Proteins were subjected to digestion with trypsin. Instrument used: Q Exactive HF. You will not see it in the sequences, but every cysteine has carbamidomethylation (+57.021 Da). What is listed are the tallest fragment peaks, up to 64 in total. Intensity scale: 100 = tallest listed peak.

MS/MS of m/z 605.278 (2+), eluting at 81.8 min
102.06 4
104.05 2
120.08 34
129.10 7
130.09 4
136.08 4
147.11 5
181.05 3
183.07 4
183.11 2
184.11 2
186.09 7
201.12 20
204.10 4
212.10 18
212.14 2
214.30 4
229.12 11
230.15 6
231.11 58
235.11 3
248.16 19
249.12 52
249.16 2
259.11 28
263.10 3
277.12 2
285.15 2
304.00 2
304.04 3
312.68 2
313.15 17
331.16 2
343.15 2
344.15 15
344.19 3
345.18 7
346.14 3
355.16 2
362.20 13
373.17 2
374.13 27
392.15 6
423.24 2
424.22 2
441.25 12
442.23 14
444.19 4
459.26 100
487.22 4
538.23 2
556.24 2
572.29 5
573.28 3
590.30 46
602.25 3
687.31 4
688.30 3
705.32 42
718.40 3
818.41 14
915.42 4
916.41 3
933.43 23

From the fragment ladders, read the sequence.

The 2+ precursor at m/z 605.278 corresponds to a neutral mass of 1208.541 Da.

The y ladder begins at 19.018 (water plus a proton) and is read from the C-terminus:
y1 147.11: +128.09 = K
y2 248.16: +101.05 = T
y3 362.20: +114.04 = N
y4 459.26: +97.06 = P
y5 590.30: +131.04 = M
y6 705.32: +115.02 = D
y7 818.41: +113.09 = L/I
y8 933.43: +115.02 = D
Taking the last y ion from MH+ leaves 276.12 = maybe E + F; order not shown

b ladder, read from the N-terminal end, beginning with a proton (1.007):
b2 277.12: +276.11 = maybe E + F; order not shown
b3 392.15: +115.03 = D

These singly charged ions give only part of the sequence: {276.11}DLDMPNTK. Each L may be isoleucine.

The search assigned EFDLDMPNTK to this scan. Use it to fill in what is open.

276.11 = EF (calculated 276.111)
Whole peptide: calculated 1208.538 Da, measured 1208.541.

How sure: near certain, 99%
Assigned peaks: a1 at 102.06, imm(M) at 104.05, imm(F) at 120.08, y1-H2O at 129.10, y1-NH3 at 130.09, y1 at 147.11, internal PN-CO at 184.11, internal DL-CO at 201.12, internal PN at 212.10, internal DL at 229.12, y2-H2O at 230.15, internal FD-CO at 235.11, y2 at 248.16, a2 at 249.12, b2-H2O at 259.11, internal FD at 263.10, b2 at 277.12, internal PNT at 313.15, internal MPN at 343.15, internal DLD at 344.15, y3-H2O at 344.19, y3-NH3 at 345.18, y3 at 362.20, b3-H2O at 374.13, b3 at 392.15, y4-H2O at 441.25, y4-NH3 at 442.23, internal MPNT at 444.19, y4 at 459.26, b4-H2O at 487.22, y5-H2O at 572.29, y5-NH3 at 573.28, y5 at 590.30, b5-H2O at 602.25, y6-H2O at 687.31, y6-NH3 at 688.30, y6 at 705.32, y7 at 818.41, y8-H2O at 915.42, y8-NH3 at 916.41, y8 at 933.43